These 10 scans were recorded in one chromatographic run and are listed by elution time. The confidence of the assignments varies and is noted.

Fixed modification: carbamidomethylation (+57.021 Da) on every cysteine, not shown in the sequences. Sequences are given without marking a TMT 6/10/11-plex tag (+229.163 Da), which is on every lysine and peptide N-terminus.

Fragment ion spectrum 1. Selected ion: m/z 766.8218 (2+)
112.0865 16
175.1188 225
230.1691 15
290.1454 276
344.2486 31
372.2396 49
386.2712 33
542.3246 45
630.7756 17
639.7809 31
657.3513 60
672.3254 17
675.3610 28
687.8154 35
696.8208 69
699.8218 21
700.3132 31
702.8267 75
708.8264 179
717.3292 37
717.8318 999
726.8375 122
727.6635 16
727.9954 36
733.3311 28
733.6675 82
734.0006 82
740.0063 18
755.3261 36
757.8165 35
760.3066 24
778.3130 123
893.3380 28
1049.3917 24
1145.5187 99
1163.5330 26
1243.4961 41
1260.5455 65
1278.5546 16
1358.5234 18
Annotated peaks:
- parent-H3PO4^2, 717.8318
- y2, 290.1454
- y1, 175.1188
- y7, 778.3130
- b9-H3PO4, 1145.5187
- b10-H3PO4, 1260.5455
- b4-H3PO4, 657.3513
- b3-H3PO4, 542.3246
- b9, 1243.4961
- b4, 755.3261
- parent-H2O^2, 757.8165
- b1, 386.2712
- y8, 893.3380
- y7-H2O, 760.3066
- y10-H3PO4, 1049.3917
- b10, 1358.5234
- b10-H3PO4^2, 630.7756
- imm. R-NH3, 112.0865
- tag ion, 230.1691
Best match: RSS(+79.97)DGGCVDDR - about even; or RS(+79.97)SDGGCVDDR - about even
Organism: Danio rerio
Neutral mass: 1531.629 Da

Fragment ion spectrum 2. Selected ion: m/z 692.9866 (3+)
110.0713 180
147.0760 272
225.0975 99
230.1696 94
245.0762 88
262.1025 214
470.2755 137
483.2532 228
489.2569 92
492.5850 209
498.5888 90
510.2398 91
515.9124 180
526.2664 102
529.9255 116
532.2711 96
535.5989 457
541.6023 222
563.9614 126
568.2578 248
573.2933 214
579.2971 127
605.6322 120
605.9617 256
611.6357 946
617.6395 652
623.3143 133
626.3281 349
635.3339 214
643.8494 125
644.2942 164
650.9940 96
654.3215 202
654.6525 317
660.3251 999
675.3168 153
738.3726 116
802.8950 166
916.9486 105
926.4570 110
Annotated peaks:
- parent-H3PO4^3, 660.3251
- b8-H3PO4^2, 626.3281
- y1, 147.0760
- y2, 262.1025
- imm. H, 110.0713
- b11-H3PO4^2, 802.8950
- b8^2, 675.3168
- b5^2, 470.2755
- b10-H3PO4^2, 738.3726
- b13-H3PO4^2, 916.9486
- tag ion, 230.1696
- y2-NH3, 245.0762
Best match: HYRPRS(+79.97)QDSHELDQ - more likely than not; or HYRPRSQDS(+79.97)HELDQ - less likely
Organism: Danio rerio
Neutral mass: 2075.938 Da

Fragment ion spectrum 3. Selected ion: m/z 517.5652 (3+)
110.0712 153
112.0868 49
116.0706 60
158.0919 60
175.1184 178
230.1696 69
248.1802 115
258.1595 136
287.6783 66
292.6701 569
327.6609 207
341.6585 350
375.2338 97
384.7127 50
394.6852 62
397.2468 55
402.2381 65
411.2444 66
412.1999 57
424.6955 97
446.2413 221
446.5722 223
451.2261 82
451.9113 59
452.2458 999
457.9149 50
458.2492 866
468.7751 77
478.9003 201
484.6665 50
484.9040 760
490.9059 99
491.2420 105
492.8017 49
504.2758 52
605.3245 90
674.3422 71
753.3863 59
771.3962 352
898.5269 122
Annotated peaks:
- parent-H3PO4^3, 484.9040
- b3-H3PO4^2, 292.6701
- y7-H3PO4, 771.3962
- b3^2, 341.6585
- y1, 175.1184
- b2^2, 258.1595
- b5-H3PO4^2, 424.6955
- y3, 375.2338
- y5, 605.3245
- y6-H3PO4, 674.3422
- tag ion, 230.1696
- y1-NH3, 158.0919
- y4, 504.2758
- imm. R-NH3, 112.0868
Best match: ERS(+79.97)PS(+79.97)TELSR - highly likely
Organism: Danio rerio
Neutral mass: 1549.674 Da

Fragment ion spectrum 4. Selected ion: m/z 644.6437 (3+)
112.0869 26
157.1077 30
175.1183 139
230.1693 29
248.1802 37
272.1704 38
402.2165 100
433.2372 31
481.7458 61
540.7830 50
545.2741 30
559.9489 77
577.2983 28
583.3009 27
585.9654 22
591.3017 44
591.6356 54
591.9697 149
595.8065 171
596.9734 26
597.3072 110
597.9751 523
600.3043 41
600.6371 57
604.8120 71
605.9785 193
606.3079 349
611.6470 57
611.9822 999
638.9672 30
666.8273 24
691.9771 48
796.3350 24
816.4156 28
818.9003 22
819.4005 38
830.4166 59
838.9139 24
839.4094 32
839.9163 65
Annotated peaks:
- parent-H3PO4^3, 611.9822
- y1, 175.1183
- b6^2, 481.7458
- b12-H3PO4^2, 830.4166
- parent-NH3^3, 638.9672
- y1-H2O, 157.1077
- tag ion, 230.1693
- imm. R-NH3, 112.0869
Best match: SYPNRDTS(+79.97)LERER - less likely; or SYPNRDT(+79.97)SLERER - less likely
Neutral mass: 1930.909 Da

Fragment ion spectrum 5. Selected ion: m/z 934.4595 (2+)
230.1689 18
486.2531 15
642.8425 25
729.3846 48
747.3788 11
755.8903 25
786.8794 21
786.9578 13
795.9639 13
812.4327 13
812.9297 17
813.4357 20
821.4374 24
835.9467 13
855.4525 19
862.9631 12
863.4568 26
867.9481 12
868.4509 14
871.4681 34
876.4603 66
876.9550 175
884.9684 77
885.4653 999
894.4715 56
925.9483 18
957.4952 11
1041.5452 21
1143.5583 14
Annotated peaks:
- parent-H3PO4^2, 885.4653
- y6, 729.3846
- b10-H3PO4^2, 642.8425
- b12-H3PO4^2, 755.8903
- b8-H3PO4, 1041.5452
- b6-H3PO4, 813.4357
- parent-NH3^2, 925.9483
- tag ion, 230.1689
- b13-H3PO4^2 isotope, 812.9297
- y4, 486.2531
- y10, 1143.5583
- b13-H3PO4^2, 812.4327
- y8, 957.4952
Best match: TAS(+79.97)RGEVESRPELQ - about even; or T(+79.97)ASRGEVESRPELQ - about even
Organism: Danio rerio
Neutral mass: 1866.904 Da

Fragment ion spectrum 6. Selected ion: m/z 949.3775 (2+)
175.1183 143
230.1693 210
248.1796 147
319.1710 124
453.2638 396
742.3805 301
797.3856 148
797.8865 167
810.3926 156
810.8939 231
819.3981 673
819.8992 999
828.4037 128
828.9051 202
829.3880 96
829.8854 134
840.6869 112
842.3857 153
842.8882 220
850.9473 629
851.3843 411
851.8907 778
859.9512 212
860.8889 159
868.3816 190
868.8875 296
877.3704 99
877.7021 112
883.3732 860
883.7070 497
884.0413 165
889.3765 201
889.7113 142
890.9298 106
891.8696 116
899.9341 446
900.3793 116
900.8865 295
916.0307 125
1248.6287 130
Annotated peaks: none made
Best match: no reliable match
Neutral mass: 1896.740 Da

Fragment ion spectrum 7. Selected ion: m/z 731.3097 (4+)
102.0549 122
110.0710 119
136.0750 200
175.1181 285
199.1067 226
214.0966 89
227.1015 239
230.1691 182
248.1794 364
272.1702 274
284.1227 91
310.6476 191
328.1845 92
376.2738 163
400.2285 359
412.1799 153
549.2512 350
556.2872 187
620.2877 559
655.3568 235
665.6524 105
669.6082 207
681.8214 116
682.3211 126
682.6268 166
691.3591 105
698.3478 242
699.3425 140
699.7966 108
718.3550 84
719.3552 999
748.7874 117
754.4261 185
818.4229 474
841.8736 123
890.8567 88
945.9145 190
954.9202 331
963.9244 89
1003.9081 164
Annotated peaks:
- b5, 719.3552
- b4, 620.2877
- b6, 818.4229
- y3, 400.2285
- b3, 549.2512
- y1, 175.1181
- int. PE, 227.1015
- b5-CH4SO, 655.3568
- int. PE-CO, 199.1067
- b4-CH4SO, 556.2872
- b6-CH4SO, 754.4261
- tag ion, 230.1691
- y18-H3PO4^2, 1003.9081
- int. PEGQ, 412.1799
- imm. E, 102.0549
- y13-H3PO4^2, 748.7874
- a5, 691.3591
- int. PEG, 284.1227
- y16-H3PO4^2, 890.8567
Best match: GM(+15.99)DAVVPEGQVGS(+79.97)QDSDRDSS(+79.97)PQR - less likely; or GM(+15.99)DAVVPEGQVGSQDS(+79.97)DRDSS(+79.97)PQR - less likely; or GM(+15.99)DAVVPEGQVGSQDSDRDS(+79.97)S(+79.97)PQR - less likely
Neutral mass: 2921.210 Da

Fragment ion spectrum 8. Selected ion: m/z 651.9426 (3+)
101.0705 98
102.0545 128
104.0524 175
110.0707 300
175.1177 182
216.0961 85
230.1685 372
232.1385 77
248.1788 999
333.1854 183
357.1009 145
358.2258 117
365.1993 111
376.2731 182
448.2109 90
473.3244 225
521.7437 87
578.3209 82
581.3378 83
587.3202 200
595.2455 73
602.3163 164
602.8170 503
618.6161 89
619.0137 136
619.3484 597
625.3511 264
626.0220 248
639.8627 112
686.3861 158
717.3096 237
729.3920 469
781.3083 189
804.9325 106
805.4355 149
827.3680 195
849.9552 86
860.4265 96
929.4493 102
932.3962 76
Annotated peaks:
- b5-H3PO4, 729.3920
- tag ion, 230.1685
- y7-CH4SO, 717.3096
- b5, 827.3680
- y7, 781.3083
- y3, 333.1854
- y1, 175.1177
- imm. M, 104.0524
- imm. E, 102.0545
- imm. Q, 101.0705
- b6-H3PO4, 860.4265
- y4, 448.2109
- y4-NH3^2, 216.0961
- y2, 232.1385
- y9-CH4SO, 932.3962
- y5, 595.2455
Best match: TLS(+79.97)TDMSQGEM(+15.99)DTGR - more likely than not; or TLST(+79.97)DMSQGEM(+15.99)DTGR - less likely; or T(+79.97)LSTDMSQGEM(+15.99)DTGR - less likely
Organism: Danio rerio
Neutral mass: 1952.806 Da

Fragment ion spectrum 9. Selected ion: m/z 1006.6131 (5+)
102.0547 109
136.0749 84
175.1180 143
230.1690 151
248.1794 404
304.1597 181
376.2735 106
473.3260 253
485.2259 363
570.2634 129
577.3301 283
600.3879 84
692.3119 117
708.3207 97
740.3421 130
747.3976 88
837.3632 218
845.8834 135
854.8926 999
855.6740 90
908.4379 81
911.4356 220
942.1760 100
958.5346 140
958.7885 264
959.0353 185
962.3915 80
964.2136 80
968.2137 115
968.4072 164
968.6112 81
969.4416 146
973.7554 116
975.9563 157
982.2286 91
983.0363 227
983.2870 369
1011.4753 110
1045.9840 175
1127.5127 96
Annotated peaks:
- y14^2, 854.8926
- y7^2, 485.2259
- y15^2, 911.4356
- b5, 837.3632
- y2, 304.1597
- y18-H3PO4^2, 1045.9840
- y16^2, 975.9563
- tag ion, 230.1690
- y7, 969.4416
- y1, 175.1180
- y14-H2O^2, 845.8834
- y14^3, 570.2634
- y11^2, 692.3119
- y17^2, 1011.4753
- imm. E, 102.0547
- b4, 708.3207
- y19-H3PO4^2, 1127.5127
- imm. Y, 136.0749
- b14^2, 962.3915
Best match: AMM(+15.99)EEPLENDHEDHEENNS(+79.97)TYS(+79.97)AELPVEGIEDHRNEEER - about even; or AMM(+15.99)EEPLENDHEDHEENNST(+79.97)YS(+79.97)AELPVEGIEDHRNEEER - less likely
Neutral mass: 5028.029 Da

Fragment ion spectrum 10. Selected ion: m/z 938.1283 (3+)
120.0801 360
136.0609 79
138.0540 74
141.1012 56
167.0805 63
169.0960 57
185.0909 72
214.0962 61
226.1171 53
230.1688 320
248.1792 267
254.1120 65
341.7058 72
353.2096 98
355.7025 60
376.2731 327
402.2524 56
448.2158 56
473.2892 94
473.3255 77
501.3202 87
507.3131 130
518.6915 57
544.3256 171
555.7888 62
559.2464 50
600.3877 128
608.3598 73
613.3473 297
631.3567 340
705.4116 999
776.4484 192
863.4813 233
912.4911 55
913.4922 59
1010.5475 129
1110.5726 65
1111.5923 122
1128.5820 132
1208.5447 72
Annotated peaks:
- y4, 705.4116
- imm. F, 120.0801
- b5, 631.3567
- y1, 376.2731
- tag ion, 230.1688
- b5-H2O, 613.3473
- y6, 863.4813
- y5, 776.4484
- b4, 544.3256
- b10-H3PO4, 1128.5820
- y2, 507.3131
- y7, 1010.5475
- y8, 1111.5923
- y4^2, 353.2096
- b3, 473.2892
- y3, 608.3598
- int. SP, 185.0909
- b10-H2O, 1208.5447
- int. SP-H2O, 167.0805
- b8 isotope, 913.4922
- int. AP, 169.0960
- int. AP-CO, 141.1012
- b2, 402.2524
- b8, 912.4911
Best match: ATAASPPSFS(+79.97)PSSGFTFSAPTMK - more likely than not; or ATAASPPSFSPS(+79.97)SGFTFSAPTMK - less likely
Organism: Danio rerio
Neutral mass: 2811.363 Da

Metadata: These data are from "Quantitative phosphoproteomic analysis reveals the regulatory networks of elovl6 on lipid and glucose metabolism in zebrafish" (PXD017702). Source species: Danio rerio. Sample details: material: liver; extract: IMAC phosphopeptide enrichment; tmt mix: wild type and elovl6 knockout livers. Enzyme used for proteolysis: trypsin. Spectra from Q Exactive Plus, fragmentation method HCD.